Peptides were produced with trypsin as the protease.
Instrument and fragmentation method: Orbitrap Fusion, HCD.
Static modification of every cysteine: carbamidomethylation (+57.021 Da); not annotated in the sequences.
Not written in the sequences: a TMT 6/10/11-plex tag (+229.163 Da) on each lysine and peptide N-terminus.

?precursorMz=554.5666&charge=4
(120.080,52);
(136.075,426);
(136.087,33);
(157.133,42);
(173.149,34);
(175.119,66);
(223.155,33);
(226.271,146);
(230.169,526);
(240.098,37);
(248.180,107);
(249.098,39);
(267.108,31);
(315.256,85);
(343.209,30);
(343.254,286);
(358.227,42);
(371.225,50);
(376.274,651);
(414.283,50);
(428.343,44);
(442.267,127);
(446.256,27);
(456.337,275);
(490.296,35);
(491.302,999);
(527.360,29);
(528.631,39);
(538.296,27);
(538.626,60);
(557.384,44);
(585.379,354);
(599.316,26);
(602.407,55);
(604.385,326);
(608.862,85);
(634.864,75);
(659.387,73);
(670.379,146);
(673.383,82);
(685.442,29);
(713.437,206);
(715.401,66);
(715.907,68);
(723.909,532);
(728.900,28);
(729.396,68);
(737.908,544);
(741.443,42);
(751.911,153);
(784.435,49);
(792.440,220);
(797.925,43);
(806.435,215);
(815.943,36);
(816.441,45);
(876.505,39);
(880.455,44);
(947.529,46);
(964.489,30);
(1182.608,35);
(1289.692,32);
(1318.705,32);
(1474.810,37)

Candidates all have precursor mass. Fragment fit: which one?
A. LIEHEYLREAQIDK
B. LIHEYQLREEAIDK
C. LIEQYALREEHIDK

C

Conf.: 99%
Peak labels: y1 at 376.274; y2 at 491.302; y3 at 604.385; y4 at 741.443; y4^2 at 371.225; y8^2 at 634.864; y9^2 at 670.379; y10^2 at 751.911; y11^2 at 815.943; y12^2 at 880.455; b1 at 343.254; b2 at 456.337; b3 at 585.379; b4 at 713.437; b5 at 876.505; b6 at 947.529; b8^2 at 608.862; b9^2 at 673.383; b10 at 1474.810; b10^2 at 737.908; b11^2 at 806.435; b10-H2O^2 at 728.900; b10-NH3^2 at 729.396; b11-NH3^2 at 797.925; a1 at 315.256; a2 at 428.343; a3 at 557.384; a4 at 685.442; internal EH-H2O at 249.098; internal EH at 267.108; Y immonium at 136.075; intact tag at 230.169; y11^2 iso1 at 816.441